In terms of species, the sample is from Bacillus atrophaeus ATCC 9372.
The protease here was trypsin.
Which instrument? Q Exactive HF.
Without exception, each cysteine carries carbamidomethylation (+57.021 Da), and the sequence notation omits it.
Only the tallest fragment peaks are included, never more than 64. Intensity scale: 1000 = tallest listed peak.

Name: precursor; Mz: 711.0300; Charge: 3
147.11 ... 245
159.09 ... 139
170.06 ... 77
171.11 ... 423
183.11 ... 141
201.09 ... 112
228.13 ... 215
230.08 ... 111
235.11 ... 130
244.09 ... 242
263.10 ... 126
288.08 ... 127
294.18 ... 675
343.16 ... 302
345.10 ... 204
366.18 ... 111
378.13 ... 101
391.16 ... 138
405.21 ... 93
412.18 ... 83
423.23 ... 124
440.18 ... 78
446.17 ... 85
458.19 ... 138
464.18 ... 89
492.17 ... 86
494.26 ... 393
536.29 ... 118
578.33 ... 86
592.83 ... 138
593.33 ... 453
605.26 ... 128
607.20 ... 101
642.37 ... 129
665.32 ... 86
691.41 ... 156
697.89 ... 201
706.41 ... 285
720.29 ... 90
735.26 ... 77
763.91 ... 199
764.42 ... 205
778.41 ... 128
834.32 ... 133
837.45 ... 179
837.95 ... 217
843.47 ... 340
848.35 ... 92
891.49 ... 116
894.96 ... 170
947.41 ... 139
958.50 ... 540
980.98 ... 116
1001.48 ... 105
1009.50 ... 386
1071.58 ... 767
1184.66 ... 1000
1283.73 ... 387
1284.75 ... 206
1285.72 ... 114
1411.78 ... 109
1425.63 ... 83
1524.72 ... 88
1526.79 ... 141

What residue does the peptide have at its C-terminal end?
Lysine, K.

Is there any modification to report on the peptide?
No modification to report.

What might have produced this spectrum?
LGGDDFDQVIIDHLVAEFK - 99%

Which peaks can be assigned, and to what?
147.11 y1, 294.18 y2, 423.23 y3, 494.26 y4, 593.33 y5, 706.41 y6, 843.47 y7, 958.50 y8, 1071.58 y9, 536.29 y9^2, 1184.66 y10, 592.83 y10^2, 1283.73 y11, 642.37 y11^2, 1411.78 y12, 763.91 y13^2, 837.45 y14^2, 894.96 y15^2, 980.98 y17^2, 1009.50 y18^2, 171.11 b2, 228.13 b3, 343.16 b4, 458.19 b5, 605.26 b6, 720.29 b7, 848.35 b8, 947.41 b9, 405.21 y3-H2O, 697.89 y12-NH3^2, 440.18 b5-H2O, 201.09 internal-AE, 230.08 internal-GGD, 235.11 internal-DF-CO, 244.09 internal-DQ, 263.10 internal-DF, 288.08 internal-GDD, 345.10 internal-GGDD, 366.18 internal-IDH, 378.13 internal-DDF, 391.16 internal-FDQ, 764.42 y13^2 M+1, 837.95 y14^2 M+1

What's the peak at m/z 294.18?
m/z 294.18 is due to y2, that is, the last 2 residues (FK), charge 1+.

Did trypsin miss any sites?
Missed cleavages: none.